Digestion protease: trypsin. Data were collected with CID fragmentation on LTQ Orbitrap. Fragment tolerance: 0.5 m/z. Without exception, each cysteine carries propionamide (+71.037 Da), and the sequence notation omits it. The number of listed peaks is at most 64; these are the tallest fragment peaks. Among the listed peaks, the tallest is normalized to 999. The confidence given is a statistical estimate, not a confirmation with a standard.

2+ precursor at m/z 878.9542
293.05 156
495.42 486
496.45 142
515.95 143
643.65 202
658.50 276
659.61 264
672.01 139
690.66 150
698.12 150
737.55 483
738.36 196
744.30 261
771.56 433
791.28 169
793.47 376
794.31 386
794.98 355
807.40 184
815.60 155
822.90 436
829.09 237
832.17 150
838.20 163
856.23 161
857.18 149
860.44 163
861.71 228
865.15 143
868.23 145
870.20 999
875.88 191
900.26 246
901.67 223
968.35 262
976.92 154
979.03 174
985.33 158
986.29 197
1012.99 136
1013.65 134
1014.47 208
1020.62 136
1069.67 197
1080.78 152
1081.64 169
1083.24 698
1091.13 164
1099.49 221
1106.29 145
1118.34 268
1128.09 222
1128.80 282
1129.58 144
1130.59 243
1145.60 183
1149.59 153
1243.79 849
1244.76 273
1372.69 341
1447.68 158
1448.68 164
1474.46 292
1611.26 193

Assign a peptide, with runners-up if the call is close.
LGLTEDDLELYGKYK
Estimated probability: 99%
Close rivals: -

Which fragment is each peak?
495.42: y4
658.50: y5
737.55: y12^2
744.30: b7
771.56: y6
794.31: y13^2
822.90: y14^2
870.20: precursor-H2O^2
1013.65: y8
1081.64: b10-H2O
1099.49: b10
1128.80: y9
1243.79: y10
1372.69: y11
1447.68: b13
1448.68: b13 M+1

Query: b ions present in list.
b7, b10 and b13.

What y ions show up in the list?
y4, y5, y6, y8, y9, y10, y11, y12, y13 and y14.

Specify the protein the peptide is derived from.
Formate--tetrahydrofolate ligase (fhs, A0A4P9C900), residues 25 to 39.

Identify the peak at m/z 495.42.
The signal at m/z 495.42 is annotated y4: the last 4 residues (GKYK), charge 1+.